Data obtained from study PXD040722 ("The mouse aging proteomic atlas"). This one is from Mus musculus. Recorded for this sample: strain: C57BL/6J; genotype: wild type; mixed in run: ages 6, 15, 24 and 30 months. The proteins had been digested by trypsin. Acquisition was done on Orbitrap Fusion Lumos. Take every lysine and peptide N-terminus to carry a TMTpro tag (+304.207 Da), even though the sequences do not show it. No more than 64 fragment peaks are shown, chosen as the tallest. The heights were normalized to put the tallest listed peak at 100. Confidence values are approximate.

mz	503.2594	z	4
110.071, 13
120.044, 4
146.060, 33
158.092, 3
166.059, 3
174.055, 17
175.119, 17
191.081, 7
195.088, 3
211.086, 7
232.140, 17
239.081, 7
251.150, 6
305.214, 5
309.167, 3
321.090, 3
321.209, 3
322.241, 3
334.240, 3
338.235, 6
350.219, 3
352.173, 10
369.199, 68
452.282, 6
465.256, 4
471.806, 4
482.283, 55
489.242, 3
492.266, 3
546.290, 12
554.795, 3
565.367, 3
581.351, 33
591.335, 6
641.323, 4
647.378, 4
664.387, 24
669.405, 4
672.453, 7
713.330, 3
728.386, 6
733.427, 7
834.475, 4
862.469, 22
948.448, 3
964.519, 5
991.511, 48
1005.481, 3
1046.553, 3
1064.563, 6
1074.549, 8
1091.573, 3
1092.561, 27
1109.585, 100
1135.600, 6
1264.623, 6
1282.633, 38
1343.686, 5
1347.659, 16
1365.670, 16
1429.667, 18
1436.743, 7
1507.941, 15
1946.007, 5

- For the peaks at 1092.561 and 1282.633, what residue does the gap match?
  For a gap of 190.072, the match is tryptophan (W) with oxidation to kynurenine, with residue mass 190.074.

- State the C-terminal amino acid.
  R, that is, arginine.

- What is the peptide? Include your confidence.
  #1 RNSAEETW(kyn)M(ox)VIHGR, very likely, 90%

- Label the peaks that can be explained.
  175.119 = y(1)+, 232.140 = y(2)+, 369.199 = y(3)+, 482.283 = y(4)+, 581.351 = y(5)+, 728.386 = y(6)+, 733.427 = b(4)+, 862.469 = b(5)+, 991.511 = b(6)+, 1092.561 = b(7)+, 1282.633 = b(8)+, 1429.667 = b(9)+, 158.092 = y(1)-NH3+, 352.173 = y(3)-NH3+, 465.256 = y(4)-NH3+, 664.387 = y(6)-CH4SO+, 1074.549 = b(7)-H2O+, 1264.623 = b(8)-H2O+, 1365.670 = b(9)-CH4SO+, 834.475 = a(5)+, 1064.563 = a(7)+, 195.088 = int. HG, 251.150 = int. IH, 350.219 = int. VIH, 110.071 = immonium H, 305.214 = tag ion